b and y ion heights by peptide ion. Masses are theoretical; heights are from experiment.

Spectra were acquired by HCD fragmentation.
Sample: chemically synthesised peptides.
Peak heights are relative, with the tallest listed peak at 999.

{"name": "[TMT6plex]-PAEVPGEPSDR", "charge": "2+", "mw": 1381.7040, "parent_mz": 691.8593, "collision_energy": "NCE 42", "peak_list": [[175.119,799,"y1"],[290.146,50,"y2"],[327.223,20,"b1"],[377.178,20,"y3"],[398.260,230,"b2"],[474.231,719,"y4"],[527.303,999,"b3"],[603.273,20,"y5"],[626.371,400,"b4"],[660.295,20,"y6"],[723.424,20,"b5"],[757.348,310,"y7"],[780.445,80,"b6"],[856.416,170,"y8"],[909.488,130,"b7"],[985.458,40,"y9"],[1056.496,50,"y10"]]}

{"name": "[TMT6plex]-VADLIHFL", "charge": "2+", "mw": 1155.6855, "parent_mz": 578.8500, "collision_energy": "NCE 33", "peak_list": [[279.170,110,"y2"],[329.239,30,"b1"],[400.276,10,"b2"],[416.229,210,"y3"],[439.768,719,"b6^2+"],[513.303,120,"b7^2+"],[515.303,230,"b3"],[628.387,430,"b4"],[642.397,10,"y5"],[741.471,999,"b5"],[878.530,60,"b6"]]}

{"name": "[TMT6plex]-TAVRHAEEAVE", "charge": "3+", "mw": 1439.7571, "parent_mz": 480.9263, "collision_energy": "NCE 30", "peak_list": [[148.060,220,"y1"],[247.129,40,"y2"],[433.264,10,"b6^2+"],[497.785,40,"b7^2+"],[562.307,310,"b8^2+"],[597.825,999,"b9^2+"],[647.359,320,"b10^2+"]]}

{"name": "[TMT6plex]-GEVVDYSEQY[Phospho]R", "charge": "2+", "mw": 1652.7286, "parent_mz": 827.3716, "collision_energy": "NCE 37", "peak_list": [[175.119,340,"y1"],[287.192,150,"b1"],[416.234,599,"b2"],[418.149,80,"y2"],[515.303,450,"b3"],[546.207,200,"y3"],[614.371,280,"b4"],[675.250,30,"y4"],[729.398,999,"b5"],[762.282,100,"y5"],[892.461,180,"b6"],[925.345,649,"y6"],[979.493,130,"b7"],[1040.372,150,"y7"],[1108.536,150,"b8"],[1139.441,120,"y8"],[1236.595,60,"b9"],[1238.509,70,"y9"],[1367.552,20,"y10"]]}

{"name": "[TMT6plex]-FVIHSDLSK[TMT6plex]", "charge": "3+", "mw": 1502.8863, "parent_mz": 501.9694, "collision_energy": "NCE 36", "peak_list": [[363.729,200,"b4^2+"],[376.276,170,"y1"],[377.239,200,"b1"],[407.245,90,"b5^2+"],[458.258,60,"y6^2+"],[463.308,509,"y2"],[464.758,430,"b6^2+"],[476.307,719,"b2"],[521.300,20,"b7^2+"],[564.816,10,"b8^2+"],[576.392,330,"y3"],[589.391,999,"b3"],[691.419,220,"y4"],[726.450,30,"b4"],[778.451,360,"y5"],[915.510,30,"y6"],[928.509,20,"b6"]]}

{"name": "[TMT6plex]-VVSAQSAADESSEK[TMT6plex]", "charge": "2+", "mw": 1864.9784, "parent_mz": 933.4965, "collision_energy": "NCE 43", "peak_list": [[329.239,999,"b1"],[376.276,340,"y1"],[428.307,370,"b2"],[505.318,80,"y2"],[515.339,290,"b3"],[586.376,120,"b4"],[592.350,80,"y3"],[679.382,100,"y4"],[714.435,110,"b5"],[801.467,70,"b6"],[808.425,90,"y5"],[872.504,30,"b7"],[923.452,40,"y6"],[943.541,20,"b8"],[994.489,40,"y7"],[1058.568,40,"b9"],[1065.526,20,"y8"],[1152.558,30,"y9"]]}

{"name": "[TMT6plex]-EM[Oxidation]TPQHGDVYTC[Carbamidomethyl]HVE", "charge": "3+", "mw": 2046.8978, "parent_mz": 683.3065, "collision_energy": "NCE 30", "peak_list": [[148.060,65,"y1"],[247.129,285,"y2"],[359.213,39,"b1"],[384.188,311,"y3"],[485.237,441,"b6^2+"],[506.248,52,"b2"],[513.747,272,"b7^2+"],[544.218,91,"y4"],[571.261,999,"b8^2+"],[607.296,441,"b3"],[608.756,402,"y10^2+"],[620.795,571,"b9^2+"],[645.266,156,"y5"],[702.327,441,"b10^2+"],[721.312,91,"y12^2+"],[752.851,337,"b11^2+"],[808.329,182,"y6"],[832.407,519,"b5"],[832.866,869,"b12^2+"],[901.395,143,"b13^2+"],[907.398,130,"y7"],[969.466,26,"b6"],[1022.425,104,"y8"],[1079.446,298,"y9"],[1216.505,91,"y10"]]}

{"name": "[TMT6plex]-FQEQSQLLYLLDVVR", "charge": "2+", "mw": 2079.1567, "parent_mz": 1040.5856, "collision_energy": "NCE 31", "peak_list": [[175.119,599,"y1"],[373.256,999,"y3"],[377.239,500,"b1"],[488.283,250,"y4"],[505.297,400,"b2"],[601.367,120,"y5"],[634.340,589,"b3"],[714.451,280,"y6"],[762.398,360,"b4"],[849.430,140,"b5"],[877.514,390,"y7"],[977.489,350,"b6"],[990.598,280,"y8"],[1090.573,410,"b7"],[1103.682,120,"y9"],[1203.657,599,"b8"],[1231.741,240,"y10"],[1318.773,300,"y11"],[1366.720,340,"b9"],[1479.804,130,"b10"],[1575.874,350,"y13"],[1592.889,100,"b11"],[1703.933,380,"y14"],[1707.916,589,"b12"],[1906.052,120,"b14"]]}

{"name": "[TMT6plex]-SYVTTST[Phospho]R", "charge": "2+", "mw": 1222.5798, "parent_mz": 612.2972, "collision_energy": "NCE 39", "peak_list": [[175.119,929,"y1"],[317.202,480,"b1"],[480.266,739,"b2"],[579.334,999,"b3"],[680.382,949,"b4"],[781.429,619,"b5"],[868.461,140,"b6"]]}

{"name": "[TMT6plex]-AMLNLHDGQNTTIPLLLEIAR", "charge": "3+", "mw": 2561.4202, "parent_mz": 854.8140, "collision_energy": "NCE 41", "peak_list": [[175.119,220,"y1"],[246.156,50,"y2"],[301.207,160,"b1"],[359.240,160,"y3"],[432.248,260,"b2"],[455.263,120,"b6^2+"],[488.283,50,"y4"],[512.776,310,"b7^2+"],[541.287,180,"b8^2+"],[545.332,280,"b3"],[601.367,60,"y5"],[605.316,140,"b9^2+"],[659.375,999,"b4"],[662.337,140,"b10^2+"],[714.451,90,"y6"],[772.459,519,"b5"],[827.535,70,"y7"],[909.518,60,"b6"],[924.588,649,"y8"],[1024.545,50,"b7"],[1037.672,100,"y9"],[1138.719,80,"y10"],[1239.767,60,"y11"],[1353.810,60,"y12"],[1538.890,40,"y14"],[1653.917,20,"y15"]]}

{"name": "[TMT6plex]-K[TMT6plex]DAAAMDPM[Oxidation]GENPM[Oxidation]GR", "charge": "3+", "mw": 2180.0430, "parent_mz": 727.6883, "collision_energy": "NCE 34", "peak_list": [[175.119,30,"y1"],[232.140,30,"y2"],[294.218,20,"b1^2+"],[351.731,410,"b2^2+"],[387.250,100,"b3^2+"],[422.768,180,"b4^2+"],[458.287,260,"b5^2+"],[476.229,50,"y4"],[510.716,90,"y9^2+"],[523.807,120,"b6^2+"],[581.321,999,"b7^2+"],[587.428,10,"b1"],[590.271,40,"y5"],[629.847,20,"b8^2+"],[702.455,20,"b2"],[703.365,40,"b9^2+"],[731.875,10,"b10^2+"],[776.336,50,"y7"],[796.397,30,"b11^2+"],[844.529,20,"b4"],[853.418,30,"b12^2+"],[915.566,30,"b5"],[1020.424,50,"y9"],[1046.607,20,"b6"],[1161.634,60,"b7"]]}